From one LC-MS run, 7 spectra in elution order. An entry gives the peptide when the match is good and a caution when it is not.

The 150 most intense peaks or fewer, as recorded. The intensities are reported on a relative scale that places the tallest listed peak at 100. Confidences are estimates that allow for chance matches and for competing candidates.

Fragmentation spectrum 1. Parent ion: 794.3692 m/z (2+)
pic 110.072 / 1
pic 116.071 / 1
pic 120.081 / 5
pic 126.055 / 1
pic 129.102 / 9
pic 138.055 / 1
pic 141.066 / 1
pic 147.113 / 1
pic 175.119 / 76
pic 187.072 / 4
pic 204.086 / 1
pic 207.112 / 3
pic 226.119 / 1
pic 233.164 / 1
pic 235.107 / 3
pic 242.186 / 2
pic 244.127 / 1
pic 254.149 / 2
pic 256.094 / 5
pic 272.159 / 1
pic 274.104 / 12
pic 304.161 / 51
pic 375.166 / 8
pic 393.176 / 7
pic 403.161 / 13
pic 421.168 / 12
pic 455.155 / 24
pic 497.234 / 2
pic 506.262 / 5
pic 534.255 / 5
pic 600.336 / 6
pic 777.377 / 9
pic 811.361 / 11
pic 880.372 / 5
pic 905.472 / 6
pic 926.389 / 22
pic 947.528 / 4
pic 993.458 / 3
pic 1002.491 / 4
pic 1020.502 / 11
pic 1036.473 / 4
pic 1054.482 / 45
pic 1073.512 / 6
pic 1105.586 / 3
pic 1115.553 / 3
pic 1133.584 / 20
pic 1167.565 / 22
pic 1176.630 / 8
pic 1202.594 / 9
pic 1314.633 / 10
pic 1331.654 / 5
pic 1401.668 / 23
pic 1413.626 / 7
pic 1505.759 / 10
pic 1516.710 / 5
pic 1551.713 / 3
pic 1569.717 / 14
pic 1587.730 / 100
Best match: ADSFIKDKDIC(+47.98)ER (confidence 90%)
Formula: C65H106N18O26S
Mass error: -0.5 ppm
Bond coverage: 11 of 12
Peaks accounted for: 175.119 y1 +R; 304.161 y2 +E; 455.155 y3 +C(+47.98); 811.361 y6 +KDI; 926.389 y7 +D; 1054.482 y8 +K; 1167.565 y9 +I; 1314.633 y10 +F; 1401.668 y11 +S; 187.072 b2 +AD; 274.104 b3 +S; 421.168 b4 +F; 534.255 b5 +I; 777.377 b7 +KD; 905.472 b8 +K; 1020.502 b9 +D; 1133.584 b10 +I; 1413.626 b12 +C(+47.98)E; 1036.473 y8-18; 256.094 b3-18; 403.161 b4-18; 1002.491 b9-18; 393.176 a4; 506.262 a5; 1105.586 a10; 1587.730 p; 207.112 int(SF-28); 235.107 int(SF); 242.186 int(IK); 244.127 int(KD); 120.081 imm F

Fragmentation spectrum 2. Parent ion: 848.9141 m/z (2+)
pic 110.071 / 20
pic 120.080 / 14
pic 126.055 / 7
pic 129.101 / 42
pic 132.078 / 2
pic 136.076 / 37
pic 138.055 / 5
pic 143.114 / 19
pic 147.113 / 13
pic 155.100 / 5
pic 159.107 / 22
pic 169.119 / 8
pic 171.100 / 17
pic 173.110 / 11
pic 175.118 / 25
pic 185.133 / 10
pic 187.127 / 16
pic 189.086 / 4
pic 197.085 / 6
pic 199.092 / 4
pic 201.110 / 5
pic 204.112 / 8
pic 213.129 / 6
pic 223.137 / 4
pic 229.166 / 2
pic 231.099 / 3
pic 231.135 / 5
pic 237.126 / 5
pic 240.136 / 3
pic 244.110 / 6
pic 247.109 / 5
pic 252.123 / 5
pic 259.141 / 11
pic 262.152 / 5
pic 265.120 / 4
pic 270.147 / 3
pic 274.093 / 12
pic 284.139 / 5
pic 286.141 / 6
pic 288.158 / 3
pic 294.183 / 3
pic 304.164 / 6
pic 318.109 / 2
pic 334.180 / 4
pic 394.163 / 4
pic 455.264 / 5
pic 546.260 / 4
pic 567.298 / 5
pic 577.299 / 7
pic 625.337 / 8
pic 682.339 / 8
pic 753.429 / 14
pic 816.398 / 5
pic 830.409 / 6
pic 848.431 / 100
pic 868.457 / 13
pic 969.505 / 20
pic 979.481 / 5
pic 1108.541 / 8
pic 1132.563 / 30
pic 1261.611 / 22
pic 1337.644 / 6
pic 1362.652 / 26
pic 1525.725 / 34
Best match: AVYTEYTDKTFTTR via the M+1 peak (confidence 99%)
Formula: C76H114N18O26
Bond coverage: 9 of 13
Peaks accounted for: 175.118 y1 +R; 625.337 y5; 753.429 y6 +K; 868.457 y7 +D; 969.505 y8 +T; 1132.563 y9 +Y; 1261.611 y10 +E; 1362.652 y11 +T; 1525.725 y12 +Y; 334.180 b3 +AVY; 259.141 y2-17; 546.260 b5-18; 231.099 int(TE); 237.126 int(YT-28); 247.109 int(YT-18); 265.120 int(YT); 394.163 int(YTE); 120.080 imm F; 136.076 imm Y

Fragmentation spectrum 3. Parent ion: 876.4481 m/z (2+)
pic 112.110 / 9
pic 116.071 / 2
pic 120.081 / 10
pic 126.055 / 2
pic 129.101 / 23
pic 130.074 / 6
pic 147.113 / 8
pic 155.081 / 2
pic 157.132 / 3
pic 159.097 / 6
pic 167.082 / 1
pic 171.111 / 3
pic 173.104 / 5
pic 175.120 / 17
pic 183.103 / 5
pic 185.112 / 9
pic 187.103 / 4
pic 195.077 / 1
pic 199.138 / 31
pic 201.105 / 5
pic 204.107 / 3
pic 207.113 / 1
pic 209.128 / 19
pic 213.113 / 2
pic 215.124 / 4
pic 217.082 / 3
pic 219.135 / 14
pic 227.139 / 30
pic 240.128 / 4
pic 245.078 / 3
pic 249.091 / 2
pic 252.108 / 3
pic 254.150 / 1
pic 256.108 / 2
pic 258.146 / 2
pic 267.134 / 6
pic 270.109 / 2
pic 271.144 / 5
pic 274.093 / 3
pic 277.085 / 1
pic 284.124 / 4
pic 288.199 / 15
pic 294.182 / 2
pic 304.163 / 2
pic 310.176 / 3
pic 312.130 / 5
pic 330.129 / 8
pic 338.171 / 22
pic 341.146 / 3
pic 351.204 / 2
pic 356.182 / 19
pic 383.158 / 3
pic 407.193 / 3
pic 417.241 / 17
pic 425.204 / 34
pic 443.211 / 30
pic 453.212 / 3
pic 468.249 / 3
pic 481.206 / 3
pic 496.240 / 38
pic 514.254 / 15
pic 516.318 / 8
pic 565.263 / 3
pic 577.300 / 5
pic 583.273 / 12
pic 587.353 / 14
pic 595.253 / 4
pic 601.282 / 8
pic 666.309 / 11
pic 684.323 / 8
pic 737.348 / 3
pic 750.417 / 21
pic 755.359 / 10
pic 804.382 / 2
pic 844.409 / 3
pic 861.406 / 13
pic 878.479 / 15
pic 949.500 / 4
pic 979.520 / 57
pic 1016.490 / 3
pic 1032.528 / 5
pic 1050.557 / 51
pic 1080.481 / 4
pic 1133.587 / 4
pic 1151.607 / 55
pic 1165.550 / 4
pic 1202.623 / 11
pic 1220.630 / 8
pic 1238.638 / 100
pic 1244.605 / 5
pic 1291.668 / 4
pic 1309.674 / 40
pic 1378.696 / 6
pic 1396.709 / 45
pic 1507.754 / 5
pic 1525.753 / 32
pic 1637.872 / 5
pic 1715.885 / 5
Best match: (+26.02)-ISESASTATQYAVELR (confidence 85%); alternatively other (confidence 15%)
Mass error: +4.5 ppm
Bond coverage: 14 of 15
Peaks accounted for: 175.120 y1 +R; 288.199 y2 +L; 417.241 y3 +E; 516.318 y4 +V; 587.353 y5 +A; 750.417 y6 +Y; 878.479 y7 +Q; 979.520 y8 +T; 1050.557 y9 +A; 1151.607 y10 +T; 1238.638 y11 +S; 1309.674 y12 +A; 1396.709 y13 +S; 1525.753 y14 +E; 227.139 b2 +(+26.02)-IS; 356.182 b3 +E; 443.211 b4 +S; 514.254 b5 +A; 601.282 b6 +S; 1165.550 b11; 1133.587 y10-18; 1220.630 y11-18; 1291.668 y12-18; 1378.696 y13-18; 1507.754 y14-18; 209.128 b2-18; 338.171 b3-18; 425.204 b4-18; 496.240 b5-18; 583.273 b6-18; 684.323 b7-18; 755.359 b8-18; 112.110 a1; 217.082 int(SE)

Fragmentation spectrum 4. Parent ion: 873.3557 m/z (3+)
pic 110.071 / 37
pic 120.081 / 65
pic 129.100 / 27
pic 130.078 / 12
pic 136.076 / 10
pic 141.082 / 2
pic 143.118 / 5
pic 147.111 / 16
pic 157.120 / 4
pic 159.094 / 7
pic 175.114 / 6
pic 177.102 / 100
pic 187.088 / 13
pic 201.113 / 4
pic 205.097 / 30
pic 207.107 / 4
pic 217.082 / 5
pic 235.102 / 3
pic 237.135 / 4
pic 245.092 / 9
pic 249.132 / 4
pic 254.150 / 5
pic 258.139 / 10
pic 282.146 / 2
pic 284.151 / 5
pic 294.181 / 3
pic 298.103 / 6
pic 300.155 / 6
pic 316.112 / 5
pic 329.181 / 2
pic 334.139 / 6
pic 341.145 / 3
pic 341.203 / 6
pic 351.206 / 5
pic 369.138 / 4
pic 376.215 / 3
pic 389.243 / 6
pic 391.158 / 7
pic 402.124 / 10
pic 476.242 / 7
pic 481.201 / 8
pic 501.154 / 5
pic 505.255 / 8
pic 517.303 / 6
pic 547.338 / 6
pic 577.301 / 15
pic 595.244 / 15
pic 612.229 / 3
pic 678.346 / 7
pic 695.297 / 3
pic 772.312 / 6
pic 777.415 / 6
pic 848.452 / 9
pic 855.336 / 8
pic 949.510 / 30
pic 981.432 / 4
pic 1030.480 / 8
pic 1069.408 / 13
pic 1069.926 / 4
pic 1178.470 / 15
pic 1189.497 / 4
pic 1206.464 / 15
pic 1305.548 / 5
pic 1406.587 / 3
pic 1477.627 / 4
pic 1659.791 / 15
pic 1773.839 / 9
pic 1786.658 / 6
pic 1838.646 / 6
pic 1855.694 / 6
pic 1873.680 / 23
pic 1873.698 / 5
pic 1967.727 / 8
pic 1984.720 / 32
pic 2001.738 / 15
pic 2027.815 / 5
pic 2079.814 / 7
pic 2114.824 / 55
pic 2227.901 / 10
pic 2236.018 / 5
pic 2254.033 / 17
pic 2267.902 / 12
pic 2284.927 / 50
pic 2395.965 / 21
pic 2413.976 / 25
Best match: none found

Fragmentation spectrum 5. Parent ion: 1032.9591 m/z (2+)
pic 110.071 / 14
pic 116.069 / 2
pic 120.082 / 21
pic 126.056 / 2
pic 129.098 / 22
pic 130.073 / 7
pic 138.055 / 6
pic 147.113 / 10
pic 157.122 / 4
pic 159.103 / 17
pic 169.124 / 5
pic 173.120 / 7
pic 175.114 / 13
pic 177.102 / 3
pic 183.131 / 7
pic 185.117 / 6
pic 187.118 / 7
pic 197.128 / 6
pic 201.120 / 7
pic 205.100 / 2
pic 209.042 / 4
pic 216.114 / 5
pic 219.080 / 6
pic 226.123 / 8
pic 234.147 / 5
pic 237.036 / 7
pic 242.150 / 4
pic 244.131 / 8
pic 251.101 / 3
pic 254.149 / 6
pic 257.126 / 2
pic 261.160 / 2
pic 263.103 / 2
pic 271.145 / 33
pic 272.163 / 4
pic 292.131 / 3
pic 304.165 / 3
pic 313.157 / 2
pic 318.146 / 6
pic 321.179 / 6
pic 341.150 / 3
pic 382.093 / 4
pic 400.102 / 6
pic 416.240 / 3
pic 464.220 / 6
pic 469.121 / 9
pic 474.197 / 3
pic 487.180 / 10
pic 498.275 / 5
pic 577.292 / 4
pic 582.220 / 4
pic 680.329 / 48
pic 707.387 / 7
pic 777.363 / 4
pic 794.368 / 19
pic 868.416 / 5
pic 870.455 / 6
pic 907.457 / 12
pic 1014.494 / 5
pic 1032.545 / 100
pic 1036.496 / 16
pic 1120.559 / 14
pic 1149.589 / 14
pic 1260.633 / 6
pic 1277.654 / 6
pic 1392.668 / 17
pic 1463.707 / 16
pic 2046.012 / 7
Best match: SC(+45.99)YSLADQLELNPDFSSK via the M+2 peak (confidence 99%)
Formula: C88H135N21O32S2
Bond coverage: 13 of 17
Peaks accounted for: 147.113 y1 +K; 234.147 y2 +S; 321.179 y3 +S; 680.329 y6 +PDF; 794.368 y7 +N; 907.457 y8 +L; 1036.496 y9 +E; 1149.589 y10 +L; 1277.654 y11 +Q; 1392.668 y12 +D; 1463.707 y13 +A; 237.036 b2 +SC(+45.99); 400.102 b3 +Y; 1260.633 y11-17; 382.093 b3-18; 469.121 b4-18; 209.042 a2; 242.150 int(QL); 254.149 int(SLA-18); 263.103 int(DF); 272.163 int(SLA); 474.197 int(NPDF); 120.082 imm F

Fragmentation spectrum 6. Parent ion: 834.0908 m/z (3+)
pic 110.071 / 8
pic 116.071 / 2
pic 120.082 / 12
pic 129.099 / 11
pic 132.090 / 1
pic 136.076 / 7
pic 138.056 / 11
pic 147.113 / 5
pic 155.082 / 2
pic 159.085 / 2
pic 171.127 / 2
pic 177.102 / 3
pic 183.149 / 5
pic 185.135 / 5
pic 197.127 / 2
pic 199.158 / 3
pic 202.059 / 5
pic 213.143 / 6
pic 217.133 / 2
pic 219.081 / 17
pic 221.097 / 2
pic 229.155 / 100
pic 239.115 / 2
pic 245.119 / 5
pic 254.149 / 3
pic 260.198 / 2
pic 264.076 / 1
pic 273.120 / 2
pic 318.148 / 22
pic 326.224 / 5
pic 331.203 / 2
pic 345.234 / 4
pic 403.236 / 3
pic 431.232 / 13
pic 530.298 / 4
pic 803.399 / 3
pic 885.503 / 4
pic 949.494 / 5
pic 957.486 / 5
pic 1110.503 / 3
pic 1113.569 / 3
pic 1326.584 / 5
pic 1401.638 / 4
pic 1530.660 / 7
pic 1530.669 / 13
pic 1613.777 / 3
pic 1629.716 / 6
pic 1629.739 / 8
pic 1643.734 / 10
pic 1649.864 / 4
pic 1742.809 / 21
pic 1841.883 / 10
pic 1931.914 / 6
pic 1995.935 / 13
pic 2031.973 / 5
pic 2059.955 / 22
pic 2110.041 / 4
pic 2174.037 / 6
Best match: AM(+15.99)VLVGFSQNLHHSTYEELVPL (confidence 90%)
Formula: C113H174N28O34S
Mass error: +1.5 ppm
Bond coverage: 8 of 21
Specificity: one end was not made by the enzyme
Peaks accounted for: 229.155 y2 +PL; 957.486 y16^2+; 219.081 b2 +AM(+15.99); 318.148 b3 +V; 431.232 b4 +L; 530.298 b5 +V; 949.494 b9; 2059.955 b18; 155.082 b2-64; 254.149 b3-64; 803.399 b8-18; 403.236 a4; 2031.973 a18; 197.127 int(VP); 110.071 imm H; 120.082 imm F; 136.076 imm Y

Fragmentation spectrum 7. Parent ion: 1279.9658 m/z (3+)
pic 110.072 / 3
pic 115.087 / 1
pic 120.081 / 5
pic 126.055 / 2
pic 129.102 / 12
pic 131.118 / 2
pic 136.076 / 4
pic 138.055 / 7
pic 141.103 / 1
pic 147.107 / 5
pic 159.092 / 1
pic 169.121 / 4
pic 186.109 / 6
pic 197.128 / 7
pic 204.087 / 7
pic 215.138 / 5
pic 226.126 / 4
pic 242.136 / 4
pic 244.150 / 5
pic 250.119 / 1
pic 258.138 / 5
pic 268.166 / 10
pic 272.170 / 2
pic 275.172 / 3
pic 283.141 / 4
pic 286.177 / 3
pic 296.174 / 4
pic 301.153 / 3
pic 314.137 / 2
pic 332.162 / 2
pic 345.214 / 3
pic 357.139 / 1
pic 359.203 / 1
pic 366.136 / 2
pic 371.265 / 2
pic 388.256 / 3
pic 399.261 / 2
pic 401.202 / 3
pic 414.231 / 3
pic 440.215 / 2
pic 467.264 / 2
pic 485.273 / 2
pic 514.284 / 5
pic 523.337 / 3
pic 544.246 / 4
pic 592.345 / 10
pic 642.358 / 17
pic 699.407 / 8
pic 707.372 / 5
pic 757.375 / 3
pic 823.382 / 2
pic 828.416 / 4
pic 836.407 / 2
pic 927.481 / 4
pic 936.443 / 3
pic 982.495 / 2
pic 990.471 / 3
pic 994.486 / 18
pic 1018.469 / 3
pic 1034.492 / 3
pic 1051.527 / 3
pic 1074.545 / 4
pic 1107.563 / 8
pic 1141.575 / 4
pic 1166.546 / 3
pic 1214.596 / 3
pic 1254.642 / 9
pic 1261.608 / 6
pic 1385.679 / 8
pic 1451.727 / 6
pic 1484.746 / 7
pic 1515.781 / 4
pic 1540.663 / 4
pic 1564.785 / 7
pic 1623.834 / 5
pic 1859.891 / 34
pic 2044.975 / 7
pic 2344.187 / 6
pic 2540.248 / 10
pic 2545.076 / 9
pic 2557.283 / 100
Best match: YYKPGMPFDVM(+15.99)VVVVNPDGSPASNIDVVADPGNVAGK via the M+3 peak (confidence 40%); alternatively YYKP(+15.99)GMPFDVMVVVVNPDGSPASNIDVVADPGNVAGK via the M+3 peak (confidence 25%); alternatively YYKPGM(+15.99)PFDVMVVVVNPDGSPASNIDVVADPGNVAGK via the M+3 peak (confidence 20%); alternatively other (confidence 15%)
Positional isomers that this scan does not fully resolve.
Peaks accounted for, assuming the first: 275.172 y3 +AGK; 642.358 y7; 757.375 y8 +D; 828.416 y9 +A; 927.481 y10 +V; 1141.575 y12 +DV; 1254.642 y13 +I; 1623.834 y17; 990.471 y21^2+; 1034.492 b18^2+; 129.102 y1-18; 258.138 y3-17; 120.081 imm F; 136.076 imm Y

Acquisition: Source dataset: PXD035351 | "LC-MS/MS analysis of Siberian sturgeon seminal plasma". In terms of species, the sample is from Acipenser baerii. Proteomic characterisation of seminal plasma from mature male Siberian sturgeon after hormone-induced spermiation, combining gel-free LC-MS/MS with 2DE and blue native/SDS-PAGE. There are no experimental groups; six males were sampled and each sample was acquired over several MS1 scan ranges. The sample: material: seminal plasma; treatment: LH-RH injection. Proteins were subjected to digestion with trypsin. Instrument of acquisition: Orbitrap Exploris 480.